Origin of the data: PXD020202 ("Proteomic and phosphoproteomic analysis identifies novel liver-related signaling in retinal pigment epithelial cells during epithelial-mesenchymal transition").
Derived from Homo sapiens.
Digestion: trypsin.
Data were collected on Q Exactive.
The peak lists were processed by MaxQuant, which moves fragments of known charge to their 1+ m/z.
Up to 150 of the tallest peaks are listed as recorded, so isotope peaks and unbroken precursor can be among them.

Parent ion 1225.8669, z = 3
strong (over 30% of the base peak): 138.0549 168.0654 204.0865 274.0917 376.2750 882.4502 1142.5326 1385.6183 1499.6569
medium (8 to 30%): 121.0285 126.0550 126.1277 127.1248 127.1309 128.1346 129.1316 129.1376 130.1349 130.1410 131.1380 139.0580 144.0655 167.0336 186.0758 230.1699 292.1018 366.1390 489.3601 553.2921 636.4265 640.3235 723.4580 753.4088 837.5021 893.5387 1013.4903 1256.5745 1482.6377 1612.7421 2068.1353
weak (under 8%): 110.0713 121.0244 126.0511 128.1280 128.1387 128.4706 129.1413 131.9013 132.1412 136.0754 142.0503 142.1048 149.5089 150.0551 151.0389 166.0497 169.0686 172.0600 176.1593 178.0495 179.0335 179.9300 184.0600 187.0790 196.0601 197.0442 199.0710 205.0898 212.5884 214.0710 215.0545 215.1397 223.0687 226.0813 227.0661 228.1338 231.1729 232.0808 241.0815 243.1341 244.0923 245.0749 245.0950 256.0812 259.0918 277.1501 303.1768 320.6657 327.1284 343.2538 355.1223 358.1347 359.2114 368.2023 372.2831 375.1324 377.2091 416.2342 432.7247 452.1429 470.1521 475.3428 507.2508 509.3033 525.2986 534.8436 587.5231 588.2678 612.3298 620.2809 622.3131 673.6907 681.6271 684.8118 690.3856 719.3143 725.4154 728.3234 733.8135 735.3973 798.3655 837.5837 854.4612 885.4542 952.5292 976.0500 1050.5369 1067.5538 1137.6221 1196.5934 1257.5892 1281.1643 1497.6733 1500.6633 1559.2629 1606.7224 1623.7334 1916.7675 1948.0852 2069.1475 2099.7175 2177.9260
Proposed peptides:
  [TMT6plex]-EGHSLEMENENLVENGADS[Phospho]DEDDNSFLK[TMT6plex] (99%)
PTMs: a TMT 6/10/11-plex tag on the N-terminus, phosphorylation on S19 and a TMT 6/10/11-plex tag on K28; Formula: C143[13C]8H234N37[15N]2O63PS; Precursor mass error: -5.0 ppm; Source protein: LIM domain and actin-binding protein 1 (LIMA1, Q9UHB6); Precursor neutral mass: 3674.579 Da
Ions assigned: y1 (376.2750); y2 (489.3601); y3 (636.4265); y4 (723.4580); y5 (837.5021); y6 (952.5292); y7 (1067.5538); y8 (1196.5934); b1 (359.2114); b2 (416.2342); b3 (553.2921); b3^2 (277.1501); b4 (640.3235); b4^2 (320.6657); b5 (753.4088); b5^2 (377.2091); b6 (882.4502); b7 (1013.4903); b7^2 (507.2508); b8 (1142.5326); b9 (1256.5745); b10 (1385.6183); b11 (1499.6569); b12 (1612.7421); y7-17 (1050.5369); y13-98 (1623.7334); b4-18 (622.3131); b5-18 (735.3973); b5-18^2 (368.2023); b6-18^2 (432.7247); b9-17^2 (620.2809); b11-17 (1482.6377); b12-17^2 (798.3655); a3 (525.2986); a4 (612.3298); a5 (725.4154); a6 (854.4612); internal-LE-28 (215.1397); internal-EN-18 (226.0813); internal-DE-18 (227.0661); internal-NL (228.1338); internal-LE (243.1341); internal-EN (244.0923); internal-DE (245.0749); internal-NEN (358.1347); internal-MEN (375.1324); H immonium (110.0713); intact tag (230.1699); reporter (126.1277); reporter (127.1248); reporter (127.1309); reporter (128.1280); reporter (128.1346); reporter (128.1387); reporter (129.1316); reporter (129.1376); reporter (129.1413); reporter (130.1349); reporter (130.1410); reporter (131.1380); reporter isotope (132.1412); intact tag isotope (231.1729); internal-EN isotope (245.0950); b11 isotope (1500.6633)